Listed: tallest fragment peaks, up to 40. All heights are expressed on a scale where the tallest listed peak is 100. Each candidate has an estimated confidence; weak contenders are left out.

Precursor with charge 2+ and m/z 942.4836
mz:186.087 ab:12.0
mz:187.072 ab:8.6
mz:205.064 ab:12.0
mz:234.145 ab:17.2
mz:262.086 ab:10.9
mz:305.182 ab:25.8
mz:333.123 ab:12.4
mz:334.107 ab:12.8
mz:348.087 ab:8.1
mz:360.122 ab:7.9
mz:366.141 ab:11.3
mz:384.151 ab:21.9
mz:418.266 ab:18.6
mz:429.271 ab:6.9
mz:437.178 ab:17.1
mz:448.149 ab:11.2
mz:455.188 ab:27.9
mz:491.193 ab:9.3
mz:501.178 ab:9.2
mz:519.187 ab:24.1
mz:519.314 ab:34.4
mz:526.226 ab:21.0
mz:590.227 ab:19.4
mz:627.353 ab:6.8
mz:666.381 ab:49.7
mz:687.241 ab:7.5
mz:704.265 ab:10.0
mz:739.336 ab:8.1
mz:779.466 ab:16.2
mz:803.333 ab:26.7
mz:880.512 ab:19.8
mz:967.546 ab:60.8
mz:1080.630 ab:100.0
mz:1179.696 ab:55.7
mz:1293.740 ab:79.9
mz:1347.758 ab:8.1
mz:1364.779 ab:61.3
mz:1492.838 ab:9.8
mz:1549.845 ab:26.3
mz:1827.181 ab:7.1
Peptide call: ADM(ox)GGAANVLATIYTLASK selected as M+1, 0.99
Modified residues: oxidation on M3; Molecular formula: C81H135N21O28S; Theoretical neutral mass: 1881.9506 Da; Intensity explained: 81%; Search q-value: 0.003; Source protein: Cytosol aminopeptidase (RDWZM_000653, A0A9Q0M995); Order not fixed by the main ion series: A1-D2, A11-Y14, S18-K19
Annotation: int AN (186.087); b(2) (187.072); int M(ox)G (205.064); y(2) (234.145); int M(ox)GG (262.086); y(3) (305.182); int M(ox)GGA (333.123); b(3) (334.107); b(5)-CH4SO (384.151); y(4) (418.266); b(5) (448.149); b(6)-CH4SO (455.188); a(6) (491.193); b(6)-H2O (501.178); b(6) (519.187); y(5) (519.314); b(7)-CH4SO (526.226); b(7) (590.227); b(8)-NH3 (687.241); b(8) (704.265); b(9)-CH4SO (739.336); b(9) (803.333); y(9) (967.546); y(10) (1080.630); y(11) (1179.696); y(12) (1293.740); y(13)-NH3 (1347.758); y(13) (1364.779); y(15) (1492.838)

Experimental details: Commercial skin prick test solutions and allergy vaccines for dust mite allergy sold in India were profiled by shotgun proteomics to check their allergen and protein content. Experimental condition: extract: tryptic digest. For digestion, trypsin was used. Mass spectrometer: Q Exactive.